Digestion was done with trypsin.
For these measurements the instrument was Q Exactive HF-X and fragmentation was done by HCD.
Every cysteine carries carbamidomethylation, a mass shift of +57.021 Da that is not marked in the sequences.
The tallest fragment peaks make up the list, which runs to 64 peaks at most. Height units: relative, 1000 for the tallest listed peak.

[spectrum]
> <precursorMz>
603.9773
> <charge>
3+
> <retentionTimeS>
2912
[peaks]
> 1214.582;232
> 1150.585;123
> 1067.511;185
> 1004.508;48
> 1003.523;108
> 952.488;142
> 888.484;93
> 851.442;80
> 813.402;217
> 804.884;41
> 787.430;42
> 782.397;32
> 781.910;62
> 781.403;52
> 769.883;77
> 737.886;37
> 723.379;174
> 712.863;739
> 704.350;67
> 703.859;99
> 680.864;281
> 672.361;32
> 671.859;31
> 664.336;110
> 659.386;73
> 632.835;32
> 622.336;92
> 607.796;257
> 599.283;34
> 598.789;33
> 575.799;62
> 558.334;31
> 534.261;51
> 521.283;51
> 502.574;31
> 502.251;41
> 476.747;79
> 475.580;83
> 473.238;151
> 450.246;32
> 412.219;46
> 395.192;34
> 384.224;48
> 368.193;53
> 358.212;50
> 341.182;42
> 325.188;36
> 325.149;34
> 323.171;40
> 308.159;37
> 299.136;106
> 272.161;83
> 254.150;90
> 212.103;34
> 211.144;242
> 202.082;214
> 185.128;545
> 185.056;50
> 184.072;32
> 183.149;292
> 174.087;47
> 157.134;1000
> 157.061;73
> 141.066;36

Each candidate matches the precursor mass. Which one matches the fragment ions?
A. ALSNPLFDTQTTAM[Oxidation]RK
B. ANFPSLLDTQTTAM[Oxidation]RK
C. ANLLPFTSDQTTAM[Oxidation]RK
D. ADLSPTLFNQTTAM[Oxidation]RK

Selected: A, ALSNPLFDTQTTAM[Oxidation]RK. A count of matched b and y ions gives 17 for A, 9 for B, 5 for C and 5 for D.

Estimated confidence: 99%
Peaks accounted for: a2 (157.134) | int. SN-CO (174.087) | int. PL-CO (183.149) | int. SN-H2O (184.072) | b2 (185.128) | int. SN (202.082) | int. PL (211.144) | int. NP (212.103) | b3-H2O (254.150) | b3 (272.161) | int. SNP (299.136) | int. NPL (325.188) | int. PLF (358.212) | b4-H2O (368.193) | int. LSNP (412.219) | y3 (450.246) | int. PLFD (473.238) | y8 2+ (476.747) | y4 (521.283) | y9 2+ (534.261) | y5-CH4SO (558.334) | y10-CH4SO 2+ (575.799) | y10-H2O 2+ (598.789) | y10-NH3 2+ (599.283) | y10 2+ (607.796) | y5 (622.336) | y6-CH4SO (659.386) | y11 2+ (664.336) | y12-CH4SO 2+ (680.864) | y12-H2O 2+ (703.859) | y12-NH3 2+ (704.350) | y12 2+ (712.863) | y6 (723.379) | y13-CH4SO 2+ (737.886) | y13 2+ (769.883) | y14-CH4SO 2+ (781.403) | y14-CH4SO 2+ M+1 (781.910) | y14-NH3 2+ (804.884) | y14 2+ (813.402) | y7 (851.442) | y8-CH4SO (888.484) | y8 (952.488) | y9-CH4SO (1003.523) | y9 (1067.511) | y10-CH4SO (1150.585) | y10 (1214.582)